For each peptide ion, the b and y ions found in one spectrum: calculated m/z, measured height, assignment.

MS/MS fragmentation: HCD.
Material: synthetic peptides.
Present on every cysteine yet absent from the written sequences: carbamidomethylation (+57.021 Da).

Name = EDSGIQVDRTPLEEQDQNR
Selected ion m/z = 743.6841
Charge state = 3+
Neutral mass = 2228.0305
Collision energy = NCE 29
M/Z	I %	ion
245.077	3	b2
332.109	2	b3
389.130	6	b4
502.214	2	b5
693.342	41	y11^2
750.856	55	y12^2
800.390	62	y13^2
864.419	100	y14^2
920.961	8	y15^2
949.472	14	y16^2
992.988	17	y17^2
1050.501	2	y18^2
END

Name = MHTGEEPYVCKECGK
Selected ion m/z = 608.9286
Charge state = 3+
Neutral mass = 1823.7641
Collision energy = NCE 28
M/Z	I %	ion
147.113	2	y1
204.134	4	y2
269.107	76	b2
311.155	1	y5^2
343.134	2	b6^2
364.165	7	y3
370.154	12	b3
391.170	9	y6^2
391.661	11	b7^2
440.704	10	y7^2
473.192	2	b8^2
493.208	7	y4
522.236	1	y8^2
522.726	1	b9^2
556.218	5	b5
570.762	38	y9^2
621.302	10	y5
635.284	5	y10^2
685.261	22	b6
699.805	3	y11^2
728.316	29	y12^2
778.840	100	y13^2
781.333	38	y6
847.369	13	y14^2
880.402	20	y7
945.377	13	b8
1043.465	5	y8
1044.446	5	b9
1140.518	16	y9
END

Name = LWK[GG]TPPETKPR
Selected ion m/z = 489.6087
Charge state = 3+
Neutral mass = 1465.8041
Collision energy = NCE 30
M/Z	I %	ion
175.119	3	y1
200.637	1	y3^2
251.161	12	y4^2
272.172	42	y2
300.171	18	b2
322.182	1	b4^2
364.208	18	y6^2
370.708	3	b5^2
400.267	8	y3
412.735	100	y7^2
419.235	1	b6^2
463.259	24	y8^2
501.314	25	y4
542.309	11	b3
584.328	31	y9^2
630.357	16	y5
643.356	11	b4
677.367	21	y10^2
727.410	55	y6
740.409	2	b5
824.462	67	y7
925.510	12	y8
966.504	2	b7
END

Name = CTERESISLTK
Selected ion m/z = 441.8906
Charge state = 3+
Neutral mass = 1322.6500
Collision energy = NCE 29
M/Z	I %	ion
147.113	66	y1
224.642	3	y4^2
248.160	67	y2
262.086	4	b2
274.118	3	b4^2
338.640	7	b5^2
361.245	20	y3
382.156	14	b6^2
448.277	98	y4
467.272	22	y8^2
482.214	9	b8^2
531.793	71	y9^2
561.361	15	y5
582.317	100	y10^2
648.393	4	y6
676.272	7	b5
763.304	29	b6
876.388	3	b7
963.420	14	b8
1076.504	2	b9
END

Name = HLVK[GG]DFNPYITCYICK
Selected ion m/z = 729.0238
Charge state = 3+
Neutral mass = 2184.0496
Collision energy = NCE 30
M/Z	I %	ion
147.113	9	y1
251.150	32	b2
307.143	45	y2
350.219	18	b3
420.228	16	y3
422.688	2	y6^2
427.730	7	b6^2
484.751	13	b7^2
533.277	20	b8^2
583.291	20	y4
609.288	51	y9^2
614.809	19	b9^2
666.310	2	y10^2
671.351	8	b10^2
707.383	13	b5
721.875	4	b11^2
743.321	28	y5
801.890	2	b12^2
844.369	100	y6
854.452	23	b6
883.422	4	b13^2
918.426	2	y13^2
957.453	93	y7
967.961	2	y14^2
968.495	57	b7
1120.517	26	y8
1217.569	51	y9
1228.611	3	b9
1331.612	2	y10
END

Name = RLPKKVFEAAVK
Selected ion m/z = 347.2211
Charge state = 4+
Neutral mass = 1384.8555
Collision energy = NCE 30
M/Z	I %	ion
147.113	100	y1
159.113	4	y3^2
246.181	53	y2
270.192	67	b2
312.221	13	b5^2
317.218	52	y3
333.543	6	b8^3
357.222	9	b9^3
361.755	15	b6^2
388.255	51	y4
435.290	20	b7^2
495.340	28	b4
499.811	20	b8^2
517.298	8	y5
535.329	23	b9^2
570.848	10	b10^2
623.435	12	b5
END

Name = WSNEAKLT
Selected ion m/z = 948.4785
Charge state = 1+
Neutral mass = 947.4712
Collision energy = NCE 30
M/Z	I %	ion
233.150	5	y2
274.119	11	b2
361.245	46	y3
388.162	19	b3
432.282	18	y4
517.204	46	b4
561.324	6	y5
588.241	53	b5
675.367	8	y6
716.336	26	b6
762.399	7	y7
829.420	100	b7
END

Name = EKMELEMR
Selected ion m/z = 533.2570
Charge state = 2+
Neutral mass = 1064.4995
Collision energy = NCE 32
M/Z	I %	ion
175.119	9	y1
258.145	4	b2
306.159	24	y2
389.185	7	b3
435.202	15	y3
468.736	13	y7^2
548.286	31	y4
677.329	45	y5
808.369	100	y6
936.464	2	y7
END

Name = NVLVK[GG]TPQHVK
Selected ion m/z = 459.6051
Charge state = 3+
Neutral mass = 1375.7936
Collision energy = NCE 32
M/Z	I %	ion
147.113	17	y1
214.119	38	b2
246.181	15	y2
304.679	7	y5^2
327.203	7	b3
355.203	3	y6^2
383.240	26	y3
476.272	36	y7^2
497.788	2	b8^2
511.299	8	y4
525.806	30	y8^2
582.348	24	y9^2
608.352	100	y5
709.399	70	y6
951.537	49	y7
1050.605	6	y8
END

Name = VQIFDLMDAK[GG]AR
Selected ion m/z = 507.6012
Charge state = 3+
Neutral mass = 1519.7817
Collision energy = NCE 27
M/Z	I %	ion
175.119	5	y1
228.134	45	b2
246.156	15	y2
280.169	6	y4^2
337.683	7	y5^2
341.218	10	b3
403.203	8	y6^2
459.745	6	y7^2
488.287	23	b4
559.331	34	y4
590.793	15	y9^2
603.314	18	b5
638.324	2	b10^2
647.335	17	y10^2
674.358	100	y5
711.364	3	y11^2
716.398	18	b6
805.398	36	y6
918.483	10	y7
962.465	1	b8
1033.502	19	b9
1180.578	6	y9
END

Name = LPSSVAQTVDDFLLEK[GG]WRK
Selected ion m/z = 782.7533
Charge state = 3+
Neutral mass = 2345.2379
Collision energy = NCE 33
M/Z	I %	ion
147.113	25	y1
211.144	28	b2
298.176	20	b3
303.214	11	y2
366.219	12	y4^2
484.277	13	b5
489.293	24	y3
555.314	12	b6
731.431	34	y4
781.920	21	y11^2
832.444	46	y12^2
860.474	65	y5
896.473	48	y13^2
931.992	100	y14^2
973.558	83	y6
981.526	34	y15^2
1025.042	50	y16^2
1068.558	73	y17^2
1086.642	31	y7
1117.084	22	y18^2
1348.737	16	y9
1463.764	24	y10
END